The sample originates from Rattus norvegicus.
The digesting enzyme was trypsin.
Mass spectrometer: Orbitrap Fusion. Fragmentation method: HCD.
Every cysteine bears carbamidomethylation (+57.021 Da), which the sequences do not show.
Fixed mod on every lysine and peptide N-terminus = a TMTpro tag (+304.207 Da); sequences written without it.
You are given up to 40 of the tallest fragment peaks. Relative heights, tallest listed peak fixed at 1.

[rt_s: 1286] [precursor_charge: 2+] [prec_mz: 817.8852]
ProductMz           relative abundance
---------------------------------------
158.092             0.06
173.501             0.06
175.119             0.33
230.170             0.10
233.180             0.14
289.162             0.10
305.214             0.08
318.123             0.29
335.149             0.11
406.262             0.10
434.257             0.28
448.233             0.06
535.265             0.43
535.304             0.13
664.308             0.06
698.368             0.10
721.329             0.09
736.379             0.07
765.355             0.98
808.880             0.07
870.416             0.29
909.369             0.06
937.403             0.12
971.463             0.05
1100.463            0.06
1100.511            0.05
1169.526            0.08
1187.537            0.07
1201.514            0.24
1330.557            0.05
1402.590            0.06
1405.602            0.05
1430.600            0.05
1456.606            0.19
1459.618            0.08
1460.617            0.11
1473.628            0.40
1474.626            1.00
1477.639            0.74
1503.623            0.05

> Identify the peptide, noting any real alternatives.
1. ETYGDTESICR - almost certain, 99%

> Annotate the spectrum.
175.119 [y1 +R]; 335.149 [y2 +C]; 448.233 [y3 +I]; 535.265 [y4 +S]; 664.308 [y5 +E]; 765.355 [y6 +T]; 937.403 [y8 +GD]; 1100.463 [y9 +Y]; 1201.514 [y10 +T]; 434.257 [b1 +E]; 535.304 [b2 +T]; 698.368 [b3 +Y]; 870.416 [b5 +GD]; 971.463 [b6 +T]; 1100.511 [b7 +E]; 1187.537 [b8 +S]; 158.092 [y1-NH3]; 318.123 [y2-NH3]; 1169.526 [b8-H2O]; 406.262 [a1]; 808.880 [parent-H2O++]; 305.214 [tag ion]

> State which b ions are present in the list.
b1, b2, b3, b5, b6, b7 and b8.

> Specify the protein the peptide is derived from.
Plasma membrane calcium-transporting ATPase 2 (Atp2b2, P11506), residues 48 to 58.

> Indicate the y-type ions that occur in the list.
y1, y2, y3, y4, y5, y6, y8, y9 and y10.

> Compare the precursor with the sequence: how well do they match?
The mass error is -1.2 ppm, as the calculated m/z is 817.8862.